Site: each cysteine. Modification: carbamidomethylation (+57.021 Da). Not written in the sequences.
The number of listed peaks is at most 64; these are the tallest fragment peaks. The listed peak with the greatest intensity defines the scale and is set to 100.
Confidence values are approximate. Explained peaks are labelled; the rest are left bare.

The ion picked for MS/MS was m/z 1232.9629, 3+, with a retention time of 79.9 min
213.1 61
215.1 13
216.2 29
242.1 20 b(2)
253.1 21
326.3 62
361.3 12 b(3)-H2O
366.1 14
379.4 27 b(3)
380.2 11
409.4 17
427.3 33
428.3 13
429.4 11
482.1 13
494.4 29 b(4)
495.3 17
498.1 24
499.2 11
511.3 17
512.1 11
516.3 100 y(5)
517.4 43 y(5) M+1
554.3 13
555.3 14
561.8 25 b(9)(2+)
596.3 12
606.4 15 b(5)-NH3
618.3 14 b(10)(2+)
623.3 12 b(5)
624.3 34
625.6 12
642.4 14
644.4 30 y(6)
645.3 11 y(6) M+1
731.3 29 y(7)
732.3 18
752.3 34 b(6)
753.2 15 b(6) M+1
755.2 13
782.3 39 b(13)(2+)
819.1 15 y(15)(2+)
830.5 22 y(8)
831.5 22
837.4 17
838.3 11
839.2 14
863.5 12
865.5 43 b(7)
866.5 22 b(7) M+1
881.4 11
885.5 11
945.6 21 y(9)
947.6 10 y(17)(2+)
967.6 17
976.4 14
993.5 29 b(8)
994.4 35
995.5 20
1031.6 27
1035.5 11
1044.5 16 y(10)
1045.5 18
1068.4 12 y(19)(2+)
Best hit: KLHDEEIQELQAQIQEQHVQIDVDVSKPDLTA 0.99
Modified residues: none
Formula: C159H258N44O57
Precursor mass error: +0.7 ppm
Share of listed intensity explained: 46%
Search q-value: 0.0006
Protein match: Vimentin (Vim, P20152)
Protein positions: 236-267
Protein's organism: Mus musculus
Precursor neutral mass: 3695.867 Da

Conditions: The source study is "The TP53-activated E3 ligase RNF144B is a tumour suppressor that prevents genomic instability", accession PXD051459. Taxon: Mus musculus. Sample details: material: oncogene-expressing (E1A, HRas G12V) mouse embryonic fibroblasts; genotype: control shRNA (Renilla); medium: DMEM with 10% FBS. The peptides result from digestion with trypsin. These are HCD spectra acquired on Orbitrap Eclipse. Low-resolution MS/MS; allow 0.5 m/z on fragment masses.